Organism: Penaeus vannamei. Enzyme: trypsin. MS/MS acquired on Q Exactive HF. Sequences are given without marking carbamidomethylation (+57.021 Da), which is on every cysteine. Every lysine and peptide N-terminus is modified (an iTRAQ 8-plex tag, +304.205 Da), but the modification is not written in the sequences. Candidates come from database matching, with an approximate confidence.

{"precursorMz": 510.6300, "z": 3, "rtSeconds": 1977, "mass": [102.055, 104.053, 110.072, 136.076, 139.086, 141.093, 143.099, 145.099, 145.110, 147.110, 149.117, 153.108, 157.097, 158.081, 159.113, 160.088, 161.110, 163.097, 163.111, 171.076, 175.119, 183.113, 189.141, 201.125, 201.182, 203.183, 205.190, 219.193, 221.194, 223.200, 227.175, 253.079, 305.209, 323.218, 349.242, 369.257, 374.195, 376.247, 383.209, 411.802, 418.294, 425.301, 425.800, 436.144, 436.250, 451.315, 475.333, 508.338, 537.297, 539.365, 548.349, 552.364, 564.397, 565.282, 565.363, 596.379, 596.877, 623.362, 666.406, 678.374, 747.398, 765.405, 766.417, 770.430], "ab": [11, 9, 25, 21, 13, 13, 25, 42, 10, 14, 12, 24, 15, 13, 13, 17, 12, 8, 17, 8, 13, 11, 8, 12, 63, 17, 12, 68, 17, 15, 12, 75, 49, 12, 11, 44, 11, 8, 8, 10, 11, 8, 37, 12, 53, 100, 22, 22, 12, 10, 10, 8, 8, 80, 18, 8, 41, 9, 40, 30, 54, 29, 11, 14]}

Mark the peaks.
451.315 y1, 565.363 y2, 666.406 y3, 436.250 b1, 678.374 b3, 765.405 b4, 747.398 b4-H2O, 537.297 a2, 102.055 Imm-E, 104.053 Imm-M, 305.209 whole tag

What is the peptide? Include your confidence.
MEISVTNK
Assignment confidence: 99%

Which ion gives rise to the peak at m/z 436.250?
m/z 436.250 = b1; the first residue (M), charge 1+.